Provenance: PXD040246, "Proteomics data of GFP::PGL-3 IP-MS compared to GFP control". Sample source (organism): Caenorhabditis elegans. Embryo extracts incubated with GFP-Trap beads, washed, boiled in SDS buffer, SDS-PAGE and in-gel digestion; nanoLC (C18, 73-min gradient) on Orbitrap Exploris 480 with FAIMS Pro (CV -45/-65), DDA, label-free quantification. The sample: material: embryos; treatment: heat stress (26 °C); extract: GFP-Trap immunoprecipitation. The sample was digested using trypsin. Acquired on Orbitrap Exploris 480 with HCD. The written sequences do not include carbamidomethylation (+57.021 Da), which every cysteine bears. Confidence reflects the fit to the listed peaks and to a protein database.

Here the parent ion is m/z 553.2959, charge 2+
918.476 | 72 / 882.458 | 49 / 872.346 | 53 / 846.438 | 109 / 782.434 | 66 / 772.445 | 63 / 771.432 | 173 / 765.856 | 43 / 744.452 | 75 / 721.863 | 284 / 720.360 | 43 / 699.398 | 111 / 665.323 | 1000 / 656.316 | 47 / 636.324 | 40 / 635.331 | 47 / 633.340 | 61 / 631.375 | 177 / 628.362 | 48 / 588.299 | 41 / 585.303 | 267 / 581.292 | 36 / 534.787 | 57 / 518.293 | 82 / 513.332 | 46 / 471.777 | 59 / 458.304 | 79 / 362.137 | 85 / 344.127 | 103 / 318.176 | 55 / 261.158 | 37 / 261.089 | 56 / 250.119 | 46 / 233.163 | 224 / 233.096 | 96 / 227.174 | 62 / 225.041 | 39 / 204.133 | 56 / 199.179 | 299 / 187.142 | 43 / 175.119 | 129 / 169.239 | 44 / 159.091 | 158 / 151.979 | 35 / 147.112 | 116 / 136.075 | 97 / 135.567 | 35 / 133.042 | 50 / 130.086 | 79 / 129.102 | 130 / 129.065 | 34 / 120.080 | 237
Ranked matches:
#1 M[+31.9898]PTILSINGK, 0.90
Modifications: dioxidation on M1
Molecular formula: C47H84N12O16S
Theoretical neutral mass: 1104.5849 Da
Precursor mass error: -6.9 ppm
Intensity explained: 22%
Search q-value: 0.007
Stretches of unproven order: S6-I7
Interpreted peaks:
631.375: y(6)
129.102: y(1)-H2O
147.112: y(1)
344.127: b(3)-H2O
233.096: a(2)
362.137: b(3)
518.293: y(5)
130.086: y(1)-NH3
744.452: y(7)
471.777: y(9)²⁺
261.089: b(2)
204.133: y(2)
318.176: y(3)
588.299: b(5)